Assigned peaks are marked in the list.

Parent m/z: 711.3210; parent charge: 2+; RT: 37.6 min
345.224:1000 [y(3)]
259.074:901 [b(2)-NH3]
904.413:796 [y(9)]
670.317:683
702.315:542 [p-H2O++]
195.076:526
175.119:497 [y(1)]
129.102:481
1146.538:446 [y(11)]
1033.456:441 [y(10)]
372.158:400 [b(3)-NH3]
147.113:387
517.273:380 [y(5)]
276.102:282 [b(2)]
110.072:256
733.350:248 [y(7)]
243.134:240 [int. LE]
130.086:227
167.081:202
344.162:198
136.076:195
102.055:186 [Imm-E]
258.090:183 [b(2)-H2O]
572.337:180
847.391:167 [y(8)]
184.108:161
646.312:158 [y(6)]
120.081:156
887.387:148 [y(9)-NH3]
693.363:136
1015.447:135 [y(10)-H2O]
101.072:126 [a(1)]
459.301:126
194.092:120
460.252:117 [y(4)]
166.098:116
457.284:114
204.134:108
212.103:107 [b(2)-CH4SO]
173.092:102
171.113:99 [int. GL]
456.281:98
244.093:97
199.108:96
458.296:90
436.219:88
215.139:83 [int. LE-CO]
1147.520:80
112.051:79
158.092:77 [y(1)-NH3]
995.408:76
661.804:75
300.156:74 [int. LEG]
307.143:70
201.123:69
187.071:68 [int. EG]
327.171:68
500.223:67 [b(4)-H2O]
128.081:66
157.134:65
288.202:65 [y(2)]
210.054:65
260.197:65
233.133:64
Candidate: QM(+15.99)LEGNSEGN(+0.98)GLR
How sure: 0.99
Modified residues: oxidation on M2 and deamidation on N10
Elemental formula: C55H92N18O24S
Theoretical neutral mass: 1420.6253 Da
Mass error: +1.5 ppm
Matched intensity: 58%
Cleavages seen: 11 of 12
Order not shown by the fragments: Q1-M2

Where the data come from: The study covers Caenorhabditis elegans and Homo sapiens. Proteins were proteolysed with trypsin. Acquired on Q Exactive HF with HCD.